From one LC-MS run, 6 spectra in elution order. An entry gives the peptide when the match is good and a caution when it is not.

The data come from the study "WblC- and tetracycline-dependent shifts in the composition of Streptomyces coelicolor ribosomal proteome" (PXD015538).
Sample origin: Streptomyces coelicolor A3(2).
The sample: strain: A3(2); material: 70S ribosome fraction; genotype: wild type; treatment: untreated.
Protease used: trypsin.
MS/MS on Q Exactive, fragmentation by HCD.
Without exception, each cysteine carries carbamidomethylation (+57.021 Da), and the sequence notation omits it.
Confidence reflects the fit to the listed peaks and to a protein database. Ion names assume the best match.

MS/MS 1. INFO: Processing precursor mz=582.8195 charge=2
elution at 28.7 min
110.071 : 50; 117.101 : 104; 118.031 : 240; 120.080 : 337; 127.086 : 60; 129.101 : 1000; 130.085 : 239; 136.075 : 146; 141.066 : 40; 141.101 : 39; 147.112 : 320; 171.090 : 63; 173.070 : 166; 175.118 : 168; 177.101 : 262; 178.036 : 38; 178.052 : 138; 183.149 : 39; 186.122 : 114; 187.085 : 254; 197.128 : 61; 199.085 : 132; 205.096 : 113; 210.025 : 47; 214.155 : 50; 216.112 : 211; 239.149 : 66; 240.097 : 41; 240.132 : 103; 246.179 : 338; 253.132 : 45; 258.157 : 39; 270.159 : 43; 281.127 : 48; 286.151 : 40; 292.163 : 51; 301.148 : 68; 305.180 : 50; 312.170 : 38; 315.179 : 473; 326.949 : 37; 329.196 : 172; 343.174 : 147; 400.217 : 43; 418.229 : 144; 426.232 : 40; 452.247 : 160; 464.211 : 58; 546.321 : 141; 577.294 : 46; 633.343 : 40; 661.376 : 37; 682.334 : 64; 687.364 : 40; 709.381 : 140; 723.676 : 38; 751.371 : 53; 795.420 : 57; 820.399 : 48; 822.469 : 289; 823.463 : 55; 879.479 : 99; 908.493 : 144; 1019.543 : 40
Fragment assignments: no assignments
Possible identities: no reliable match

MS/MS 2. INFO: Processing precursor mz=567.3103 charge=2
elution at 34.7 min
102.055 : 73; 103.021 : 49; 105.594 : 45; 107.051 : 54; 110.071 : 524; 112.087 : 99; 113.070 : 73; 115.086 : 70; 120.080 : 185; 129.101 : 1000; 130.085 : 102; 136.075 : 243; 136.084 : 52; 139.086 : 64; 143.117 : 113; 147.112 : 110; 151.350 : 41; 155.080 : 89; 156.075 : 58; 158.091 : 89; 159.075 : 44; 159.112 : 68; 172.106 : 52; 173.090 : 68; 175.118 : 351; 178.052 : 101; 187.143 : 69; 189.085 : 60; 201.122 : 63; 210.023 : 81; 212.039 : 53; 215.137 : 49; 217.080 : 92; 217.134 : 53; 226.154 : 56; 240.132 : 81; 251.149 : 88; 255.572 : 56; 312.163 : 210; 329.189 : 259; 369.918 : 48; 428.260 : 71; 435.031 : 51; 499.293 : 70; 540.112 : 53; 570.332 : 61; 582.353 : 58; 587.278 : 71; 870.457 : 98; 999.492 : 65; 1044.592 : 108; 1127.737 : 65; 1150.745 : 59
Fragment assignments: no assignments
Possible identities: not identified

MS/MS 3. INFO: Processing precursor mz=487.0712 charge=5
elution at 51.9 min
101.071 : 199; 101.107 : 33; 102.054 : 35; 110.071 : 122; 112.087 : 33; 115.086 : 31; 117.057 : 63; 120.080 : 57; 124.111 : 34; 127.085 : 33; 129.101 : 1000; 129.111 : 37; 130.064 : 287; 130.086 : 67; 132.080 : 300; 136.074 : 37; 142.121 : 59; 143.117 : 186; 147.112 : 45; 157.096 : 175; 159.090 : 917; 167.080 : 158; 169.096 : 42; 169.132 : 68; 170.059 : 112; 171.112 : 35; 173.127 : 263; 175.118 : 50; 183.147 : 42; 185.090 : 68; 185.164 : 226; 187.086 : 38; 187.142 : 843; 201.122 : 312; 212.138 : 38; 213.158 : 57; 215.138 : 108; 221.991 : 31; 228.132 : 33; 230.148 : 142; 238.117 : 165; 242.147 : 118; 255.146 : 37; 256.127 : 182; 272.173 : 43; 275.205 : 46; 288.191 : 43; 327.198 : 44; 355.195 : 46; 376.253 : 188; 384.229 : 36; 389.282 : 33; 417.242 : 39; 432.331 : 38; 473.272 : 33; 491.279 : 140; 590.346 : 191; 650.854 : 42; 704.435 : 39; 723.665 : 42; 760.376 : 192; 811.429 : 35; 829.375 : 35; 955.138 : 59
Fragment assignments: 147.112 y1 +K | 275.205 y2 +K | 376.253 y3 +T | 491.279 y4 +D | 590.346 y5 +V | 215.138 b2 +TL | 129.101 y1-H2O | 130.086 y1-NH3 | 473.272 y4-H2O | 187.142 a2 | 228.132 int(LGG) | 238.117 int(PSA-H2O) | 256.127 int(PSA) | 355.195 int(VPSA) | 101.107 K immonium | 102.054 E immonium | 112.087 R-NH3 immonium | 159.090 W immonium
Possible identities:
#1 TLGGIREM(ox)SKVPSAVWIVDTKK (90%)
Calculated monoisotopic mass: 2430.3305 Da
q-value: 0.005

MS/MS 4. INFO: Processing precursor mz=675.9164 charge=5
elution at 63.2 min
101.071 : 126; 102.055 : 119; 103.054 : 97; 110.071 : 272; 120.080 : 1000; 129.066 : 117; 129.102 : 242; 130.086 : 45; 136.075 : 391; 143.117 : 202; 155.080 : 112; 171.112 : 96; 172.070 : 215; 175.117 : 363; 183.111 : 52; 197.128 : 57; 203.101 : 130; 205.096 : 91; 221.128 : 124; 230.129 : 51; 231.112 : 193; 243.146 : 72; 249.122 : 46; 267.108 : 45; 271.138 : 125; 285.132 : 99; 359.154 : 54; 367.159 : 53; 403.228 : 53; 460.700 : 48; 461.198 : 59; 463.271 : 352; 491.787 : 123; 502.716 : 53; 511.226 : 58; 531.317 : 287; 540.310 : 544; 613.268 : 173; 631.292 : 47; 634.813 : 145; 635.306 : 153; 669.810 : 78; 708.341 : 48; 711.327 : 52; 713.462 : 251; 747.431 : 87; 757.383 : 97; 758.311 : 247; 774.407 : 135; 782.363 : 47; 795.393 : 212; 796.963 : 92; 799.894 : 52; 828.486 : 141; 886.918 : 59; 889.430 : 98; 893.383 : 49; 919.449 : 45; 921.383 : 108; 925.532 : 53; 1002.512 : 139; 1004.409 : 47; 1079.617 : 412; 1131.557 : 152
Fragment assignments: 175.117 y1 +R | 403.228 y3 +ID | 531.317 y4 +K | 774.407 y6 +QD | 889.430 y7 +D | 1002.512 y8 +I | 1131.557 y9 +E | 634.813 y10²⁺ +H | 708.341 y11²⁺ +F | 757.383 y6-NH3 | 886.918 y14-NH3²⁺ | 758.311 b7-NH3 | 921.383 b8-NH3 | 460.700 b8-H2O²⁺ | 461.198 b8-NH3²⁺ | 511.226 b9-H2O²⁺ | 613.268 b11-H2O²⁺ | 669.810 b12-H2O²⁺ | 101.071 a1 | 143.117 int(GL-CO) | 171.112 int(GL) | 172.070 int(GN) | 205.096 int(FG) | 221.128 int(TF-CO) | 231.112 int(TF-H2O) | 249.122 int(TF) | 267.108 int(HE) | 285.132 int(FH) | 359.154 int(TEQ) | 102.055 E immonium | 110.071 H immonium | 120.080 F immonium | 136.075 Y immonium
Possible identities:
#1 QFDGRGNYTFGLTEQVM(ox)FHEIDQDKIDR (90%)
Calculated monoisotopic mass: 3374.5626 Da
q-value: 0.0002

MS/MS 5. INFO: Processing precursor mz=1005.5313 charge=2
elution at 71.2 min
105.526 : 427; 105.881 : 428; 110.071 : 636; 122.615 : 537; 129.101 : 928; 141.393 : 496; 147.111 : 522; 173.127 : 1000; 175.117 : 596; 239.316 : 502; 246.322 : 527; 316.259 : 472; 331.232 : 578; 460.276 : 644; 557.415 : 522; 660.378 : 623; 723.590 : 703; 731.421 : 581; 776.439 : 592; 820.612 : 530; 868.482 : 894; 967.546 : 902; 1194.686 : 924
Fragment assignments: no assignments
Possible identities: no confident match

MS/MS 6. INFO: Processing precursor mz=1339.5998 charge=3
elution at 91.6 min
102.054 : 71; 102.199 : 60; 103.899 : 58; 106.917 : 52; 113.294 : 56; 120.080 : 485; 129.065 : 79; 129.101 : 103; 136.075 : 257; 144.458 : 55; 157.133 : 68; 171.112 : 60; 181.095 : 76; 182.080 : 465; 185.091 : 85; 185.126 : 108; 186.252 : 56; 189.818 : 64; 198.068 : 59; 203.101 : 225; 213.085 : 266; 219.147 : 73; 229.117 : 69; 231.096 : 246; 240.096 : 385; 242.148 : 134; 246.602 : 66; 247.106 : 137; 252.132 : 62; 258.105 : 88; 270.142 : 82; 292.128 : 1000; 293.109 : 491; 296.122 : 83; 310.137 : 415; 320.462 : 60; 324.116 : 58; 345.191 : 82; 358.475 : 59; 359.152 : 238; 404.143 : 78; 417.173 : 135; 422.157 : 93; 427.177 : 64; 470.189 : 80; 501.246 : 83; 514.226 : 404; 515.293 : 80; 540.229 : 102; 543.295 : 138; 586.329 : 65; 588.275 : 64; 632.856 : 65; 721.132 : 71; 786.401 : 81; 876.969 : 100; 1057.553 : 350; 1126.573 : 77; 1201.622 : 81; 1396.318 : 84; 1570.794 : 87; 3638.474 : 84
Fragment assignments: 182.080 y1 +Y | 310.137 y2 +Q | 540.229 y4 +TE | 185.126 b2 +LA | 242.148 b3 +G | 543.295 b6 +MGL | 1057.553 b11 | 1570.794 b16 | 292.128 y2-H2O | 293.109 y2-NH3 | 422.157 y3-NH3 | 157.133 a2 | 515.293 a6 | 252.132 int(PPG) | 258.105 int(AAD) | 270.142 int(PTA) | 359.152 int(TEQ) | 417.173 int(PGFD) | 514.226 int(PPGFD) | 102.054 E immonium | 120.080 F immonium | 136.075 Y immonium
Possible identities:
#1 LAGMGLALKDSPPGFDPTAAADAFGADDDADAGFVETEQY (60%)